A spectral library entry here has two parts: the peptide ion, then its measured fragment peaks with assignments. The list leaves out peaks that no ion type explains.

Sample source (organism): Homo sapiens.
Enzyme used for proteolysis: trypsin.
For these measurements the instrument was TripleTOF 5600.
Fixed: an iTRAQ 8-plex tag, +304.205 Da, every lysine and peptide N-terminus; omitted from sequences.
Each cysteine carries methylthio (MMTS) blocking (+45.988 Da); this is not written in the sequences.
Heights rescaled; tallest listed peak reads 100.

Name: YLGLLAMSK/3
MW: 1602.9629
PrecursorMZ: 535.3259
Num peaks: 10
451.32 40 y1+
468.27 53 b1+
538.35 57 y2+
638.38 100 b3+
669.39 30 y3+
723.47 20 a4+
740.42 17 y4+
751.46 65 b4+
864.54 28 b5+
935.59 8 b6+
Match probability: 99%

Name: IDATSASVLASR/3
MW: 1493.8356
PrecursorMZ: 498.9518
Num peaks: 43
131.08 8 int. SA-CO
141.07 2 int. SA-H2O
158.09 12 y1-NH3+
159.08 9 int. SA
159.11 17 int. SV-CO
175.12 24 y1+
185.13 4 int. LA
185.16 2 int. VL-CO
187.07 3 int. DA
187.11 7 int. SV
213.16 3 int. VL
228.10 8 int. SAS-H2O
245.12 11 y2-NH3+
246.11 5 int. SAS
262.15 7 y2+
272.16 2 int. LAS
300.19 5 int. SVL
315.18 3 y3-H2O+
316.16 8 y3-NH3+
333.19 34 y3+
371.23 2 int. ASVL
390.30 5 a1+
418.30 39 b1+
428.26 3 y4-H2O+
429.25 6 y4-NH3+
446.27 79 y4+
533.32 100 b2+
545.34 26 y5+
576.36 4 a3+
604.36 40 b3+
614.36 3 y6-H2O+
632.37 52 y6+
685.39 2 y7-H2O+
686.39 4 y7-NH3+
687.40 15 b4-H2O+
703.41 17 y7+
705.40 11 b4+
772.43 5 y8-H2O+
774.43 5 b5-H2O+
790.44 16 y8+
792.43 2 b5+
863.48 5 b6+
932.50 13 b7-H2O+
Match probability: 99%

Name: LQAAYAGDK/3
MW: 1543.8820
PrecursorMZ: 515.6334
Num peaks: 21
136.08 100 imm Y
305.21 24 whole tag
390.30 7 a1+
418.29 59 b1+
451.32 42 y1+
518.35 4 a2+
546.36 14 b2+
548.34 2 y2-H2O+
566.34 10 y2+
589.40 6 a3+
605.36 2 y3-H2O+
617.39 16 b3+
623.37 43 y3+
671.40 1 b4-NH3+
688.43 5 b4+
694.40 22 y4+
823.50 3 a5+
851.49 7 b5+
857.48 6 y5+
928.51 1 y6+
999.54 1 y7+
Match probability: 99%

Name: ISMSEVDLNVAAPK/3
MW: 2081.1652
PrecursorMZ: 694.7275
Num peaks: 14
305.21 29 whole tag
418.30 53 b1+
451.32 70 y1+
487.31 11 b2-H2O+
505.32 13 b2+
548.37 100 y2+
619.41 13 y3+
690.44 36 y4+
824.45 6 a5+
852.44 49 b5+
951.50 6 b6+
1276.65 4 b9-NH3+
1293.64 21 b9+
1534.80 2 b12+
Match probability: 99%

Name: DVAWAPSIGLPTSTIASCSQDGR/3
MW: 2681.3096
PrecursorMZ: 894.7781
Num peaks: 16
232.14 49 y2+
355.20 37 int. PSIG
420.24 60 b1+
519.31 29 b2+
590.34 63 b3+
711.25 20 y6+
748.43 29 a4+
776.43 49 b4+
798.29 31 y7+
847.46 100 b5+
869.31 35 y8+
982.41 33 y9+
1170.49 13 y11+
1201.66 49 b9+
1314.72 4 b10+
1368.57 56 y13+
Match probability: 99%

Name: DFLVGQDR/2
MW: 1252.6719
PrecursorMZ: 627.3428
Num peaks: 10
175.12 19 y1+
273.12 4 y2-NH3+
420.24 17 b1+
475.24 4 y4+
567.30 5 b2+
574.30 3 y5+
680.38 3 b3+
687.39 4 y6+
834.46 16 y7+
1253.69 100 prec+
Match probability: 98%